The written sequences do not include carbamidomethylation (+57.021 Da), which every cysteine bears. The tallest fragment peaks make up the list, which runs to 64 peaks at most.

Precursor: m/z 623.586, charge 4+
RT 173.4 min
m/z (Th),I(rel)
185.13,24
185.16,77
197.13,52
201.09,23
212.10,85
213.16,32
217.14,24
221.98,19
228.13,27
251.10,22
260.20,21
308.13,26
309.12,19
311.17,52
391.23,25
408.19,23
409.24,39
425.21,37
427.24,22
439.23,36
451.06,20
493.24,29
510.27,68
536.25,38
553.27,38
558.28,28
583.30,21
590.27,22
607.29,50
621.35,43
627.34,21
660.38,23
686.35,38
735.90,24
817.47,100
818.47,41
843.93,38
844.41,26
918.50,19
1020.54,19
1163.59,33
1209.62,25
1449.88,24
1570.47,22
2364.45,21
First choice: LVDEAVAAAETIAGYSLPVVMMIK, probability 0.90
Formula: C112H187N25O34S2 | Calculated mass: 2490.3114 Da | Matched intensity: 30% | Organism: Cupriavidus metallidurans | Precursor neutral mass: 2490.315 Da
Identified fragments:
a2: 185.16
b2: 213.16
y2: 260.20
y5(2+): 311.17
y3: 391.23
y7(2+): 409.24
internal PVVM: 427.24
internal PVVMM: 558.28
y5: 621.35
b6: 627.34
y7: 817.47

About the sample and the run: The sample material stems from Cupriavidus metallidurans CH34. Sample conditions: medium: Tris-buffered mineral salt medium with sodium gluconate. Peptides were produced with trypsin as the protease. The instrument was Orbitrap Exploris 480, and the fragmentation method was HCD.